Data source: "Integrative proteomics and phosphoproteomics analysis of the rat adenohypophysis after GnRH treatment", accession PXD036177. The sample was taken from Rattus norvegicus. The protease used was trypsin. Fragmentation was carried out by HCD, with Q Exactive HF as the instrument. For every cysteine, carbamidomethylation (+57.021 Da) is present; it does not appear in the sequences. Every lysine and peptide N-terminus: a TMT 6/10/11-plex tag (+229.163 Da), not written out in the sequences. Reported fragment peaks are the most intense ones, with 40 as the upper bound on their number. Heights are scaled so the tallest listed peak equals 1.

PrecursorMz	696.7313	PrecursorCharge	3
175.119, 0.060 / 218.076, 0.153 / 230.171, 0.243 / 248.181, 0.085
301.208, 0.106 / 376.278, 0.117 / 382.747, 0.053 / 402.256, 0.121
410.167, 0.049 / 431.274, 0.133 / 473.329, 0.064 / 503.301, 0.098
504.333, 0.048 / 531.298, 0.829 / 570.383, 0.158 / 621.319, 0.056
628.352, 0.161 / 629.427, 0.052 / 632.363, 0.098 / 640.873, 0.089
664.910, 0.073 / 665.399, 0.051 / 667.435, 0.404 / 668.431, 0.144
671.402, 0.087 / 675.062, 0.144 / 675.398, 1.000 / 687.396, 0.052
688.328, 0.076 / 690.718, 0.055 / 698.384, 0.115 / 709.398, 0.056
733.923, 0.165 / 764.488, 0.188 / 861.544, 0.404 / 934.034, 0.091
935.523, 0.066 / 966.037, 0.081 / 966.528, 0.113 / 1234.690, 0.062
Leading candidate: VINDKHDDVM[+15.9949]AK (confidence 90%)
Share of listed intensity explained: 30%; Backbone bonds with an ion: 4 of 11; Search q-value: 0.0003; Taxon: Rattus norvegicus; Neutral mass: 2087.172 Da; Order not fixed by the main ion series: V1-D4, K5-D7, V9-A11
Peak identities:
675.398	precursor-64^3+
230.171	whole tag
376.278	y1
698.384	b8^2+
632.363	b7-17^2+
640.873	b7^2+
671.402	b4
709.398	y8^2+
690.718	precursor-18^3+
Likely also present: ATEPPPPPK, charge 2, m/z 696.42; its peaks: b2 402.256, y2 473.329, b3 531.298, y3 570.383, b4 628.352, y4 667.435, y5 764.488, y6 861.544